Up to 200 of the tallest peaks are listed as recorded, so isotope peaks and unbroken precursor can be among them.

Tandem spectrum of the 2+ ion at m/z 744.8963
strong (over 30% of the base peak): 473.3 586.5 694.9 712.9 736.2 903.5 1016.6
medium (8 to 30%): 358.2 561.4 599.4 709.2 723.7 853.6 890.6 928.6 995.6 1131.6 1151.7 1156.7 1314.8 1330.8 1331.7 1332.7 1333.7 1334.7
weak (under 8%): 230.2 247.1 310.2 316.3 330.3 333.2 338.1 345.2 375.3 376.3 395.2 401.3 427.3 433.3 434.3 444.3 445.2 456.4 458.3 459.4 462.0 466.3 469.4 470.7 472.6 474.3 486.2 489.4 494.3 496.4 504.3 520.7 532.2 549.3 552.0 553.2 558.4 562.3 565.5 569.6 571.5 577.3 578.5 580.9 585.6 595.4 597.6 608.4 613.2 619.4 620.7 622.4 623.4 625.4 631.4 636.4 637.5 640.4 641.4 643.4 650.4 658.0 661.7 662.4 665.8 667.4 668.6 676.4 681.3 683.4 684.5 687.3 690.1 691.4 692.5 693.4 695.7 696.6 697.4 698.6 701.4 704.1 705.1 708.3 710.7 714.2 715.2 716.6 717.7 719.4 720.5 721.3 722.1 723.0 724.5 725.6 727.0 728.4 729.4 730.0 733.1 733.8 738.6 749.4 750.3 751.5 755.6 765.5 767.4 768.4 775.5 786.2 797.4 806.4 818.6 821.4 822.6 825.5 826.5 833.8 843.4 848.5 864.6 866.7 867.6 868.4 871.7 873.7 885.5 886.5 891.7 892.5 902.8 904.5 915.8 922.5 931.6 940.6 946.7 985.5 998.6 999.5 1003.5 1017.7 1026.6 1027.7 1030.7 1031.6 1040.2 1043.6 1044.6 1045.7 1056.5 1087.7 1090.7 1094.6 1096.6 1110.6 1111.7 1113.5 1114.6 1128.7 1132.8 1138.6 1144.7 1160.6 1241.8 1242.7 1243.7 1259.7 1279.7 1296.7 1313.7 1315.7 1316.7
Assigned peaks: b2 = 473.3, y10 = 1016.6, y9 = 903.5, b3 = 586.5, parent-H2O(2+) = 736.2, y11 = 1131.6, b9 = 1156.7, b1 = 358.2, b6 = 853.6, b11 = 1314.8, y7 = 749.4, y3 = 333.2, y11-H2O = 1113.5, y6 = 636.4, b7 = 940.6, y8 = 806.4, y10-H2O = 998.6, a3 = 558.4, y10+i = 1017.7, a1 = 330.3, y9+i = 904.5, b4 = 683.4, y9-NH3 = 886.5, a6 = 825.5, b8 = 1027.7, b10 = 1243.7, y9-H2O = 885.5, y5 = 549.3, y4-H2O = 444.3, b2+i = 474.3, y11-H2O+i = 1114.6, y11+i = 1132.8, b4+i = 684.5, y7+i = 750.3, b11+i = 1315.7, y6+i = 637.5
Plausible peptides:
1. (+229.16)-QDLPGLSSESAR [99%]
Precursor error: -0.2 ppm
Share of listed intensity explained: 45%
Cleavages seen: 11 of 11
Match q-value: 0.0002

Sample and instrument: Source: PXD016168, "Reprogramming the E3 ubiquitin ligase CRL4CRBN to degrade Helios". Sample organism: Homo sapiens. The sample: run type: fraction series; strain: Jurkat; material: cells; health: T-cell acute lymphoblastic leukemia cell line; time: 4 hours; tmt channels: vehicle (DMSO) x3, ALV1 1 µM, ALV2 1 µM; fraction: 15. The protease here was trypsin. Which instrument and fragmentation? Orbitrap Fusion Lumos and CID. Fragments were measured at unit resolution, so match them within 0.5 m/z.